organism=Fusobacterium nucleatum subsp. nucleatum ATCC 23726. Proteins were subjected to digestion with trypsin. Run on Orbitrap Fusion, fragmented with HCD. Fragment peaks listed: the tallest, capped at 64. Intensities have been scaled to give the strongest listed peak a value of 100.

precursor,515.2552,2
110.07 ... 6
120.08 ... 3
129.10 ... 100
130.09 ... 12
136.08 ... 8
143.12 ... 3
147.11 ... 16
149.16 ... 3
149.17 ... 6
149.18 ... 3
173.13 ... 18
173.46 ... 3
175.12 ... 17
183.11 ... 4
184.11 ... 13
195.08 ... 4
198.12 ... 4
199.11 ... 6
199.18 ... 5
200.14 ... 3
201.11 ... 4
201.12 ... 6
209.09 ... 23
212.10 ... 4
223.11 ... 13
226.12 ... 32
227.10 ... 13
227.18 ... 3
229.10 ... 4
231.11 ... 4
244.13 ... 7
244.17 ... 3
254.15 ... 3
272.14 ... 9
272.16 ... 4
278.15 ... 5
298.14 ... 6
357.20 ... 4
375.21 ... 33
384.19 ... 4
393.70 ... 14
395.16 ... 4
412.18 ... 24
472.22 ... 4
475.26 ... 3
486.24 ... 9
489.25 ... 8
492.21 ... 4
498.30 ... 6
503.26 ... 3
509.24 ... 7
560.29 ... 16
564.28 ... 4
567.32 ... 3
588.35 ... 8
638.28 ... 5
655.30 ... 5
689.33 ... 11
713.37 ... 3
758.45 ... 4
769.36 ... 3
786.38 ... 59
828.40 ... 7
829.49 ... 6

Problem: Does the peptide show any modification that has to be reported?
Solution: No modification to report.

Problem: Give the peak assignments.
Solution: y_1 = 147.11, y_2 = 278.15, y_3 = 375.21, y_4 = 489.25, y_5 = 560.29, y_6 = 689.33, y_7 = 786.38, y_7²⁺ = 393.70, b_2 = 244.13, b_6 = 655.30, y_1-H2O = 129.10, y_1-NH3 = 130.09, y_3-H2O = 357.20, y_4-NH3 = 472.22, y_5-NH3²⁺ = 272.14, y_7-NH3 = 769.36, b_2-H2O = 226.12, b_2-NH3 = 227.10, b_6-NH3 = 638.28, int(PEA) = 298.14, int(PEAN) = 412.18, int(PEANP) = 509.24

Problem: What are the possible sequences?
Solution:
1. DKPEANPMK [0.99]

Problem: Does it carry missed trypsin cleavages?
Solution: Missed sites: 0.

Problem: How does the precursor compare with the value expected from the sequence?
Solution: Error in ppm: -0.2 (calculated m/z 515.2553).

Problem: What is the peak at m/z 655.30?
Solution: m/z 655.30 is due to b_6, that is, the first 6 residues (DKPEAN), charge 1+.